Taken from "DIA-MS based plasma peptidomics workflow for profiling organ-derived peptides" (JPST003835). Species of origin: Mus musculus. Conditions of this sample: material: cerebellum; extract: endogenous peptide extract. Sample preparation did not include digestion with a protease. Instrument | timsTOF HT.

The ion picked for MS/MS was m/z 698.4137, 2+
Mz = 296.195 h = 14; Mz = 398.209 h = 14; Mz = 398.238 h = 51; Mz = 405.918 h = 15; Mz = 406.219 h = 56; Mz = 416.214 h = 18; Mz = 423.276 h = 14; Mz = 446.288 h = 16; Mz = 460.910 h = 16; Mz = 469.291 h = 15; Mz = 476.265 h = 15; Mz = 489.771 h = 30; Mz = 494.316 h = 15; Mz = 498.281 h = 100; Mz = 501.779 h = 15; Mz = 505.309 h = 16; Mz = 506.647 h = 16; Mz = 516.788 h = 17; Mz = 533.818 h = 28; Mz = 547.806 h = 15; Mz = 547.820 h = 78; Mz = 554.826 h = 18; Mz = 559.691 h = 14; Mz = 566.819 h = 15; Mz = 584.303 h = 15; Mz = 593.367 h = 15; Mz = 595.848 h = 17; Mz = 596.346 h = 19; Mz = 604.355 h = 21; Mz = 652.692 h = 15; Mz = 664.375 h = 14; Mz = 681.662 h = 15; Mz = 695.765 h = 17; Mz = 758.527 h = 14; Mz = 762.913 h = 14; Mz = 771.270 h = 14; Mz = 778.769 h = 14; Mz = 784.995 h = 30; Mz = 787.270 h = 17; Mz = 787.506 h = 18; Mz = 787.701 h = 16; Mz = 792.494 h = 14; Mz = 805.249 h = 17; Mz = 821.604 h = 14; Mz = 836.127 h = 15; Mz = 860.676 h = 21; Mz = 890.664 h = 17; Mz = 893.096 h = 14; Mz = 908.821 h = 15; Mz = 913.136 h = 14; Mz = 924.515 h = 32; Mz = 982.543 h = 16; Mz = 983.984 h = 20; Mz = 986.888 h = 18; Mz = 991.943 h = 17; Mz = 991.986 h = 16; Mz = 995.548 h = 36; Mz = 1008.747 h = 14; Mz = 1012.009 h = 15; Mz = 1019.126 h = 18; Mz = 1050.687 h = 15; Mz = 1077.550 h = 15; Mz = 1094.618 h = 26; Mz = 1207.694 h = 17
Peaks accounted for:
* 498.281 = b10++
* 406.219 = b8++
* 398.238 = int. NIAV
* 995.548 = b10
* 924.515 = b9
* 489.771 = b10-NH3++
* 1094.618 = b11
* 604.355 = b12++
* 416.214 = b4
* 1207.694 = b12
* 584.303 = b6
Ranking:
* EKGTPALNIAVLLG, probability 99%
Molecular formula: C63H110N16O19 | Error: -0.3 ppm | Matched intensity: 30% | Bonds covered: 7 of 13 | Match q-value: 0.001 | Organism: Mus musculus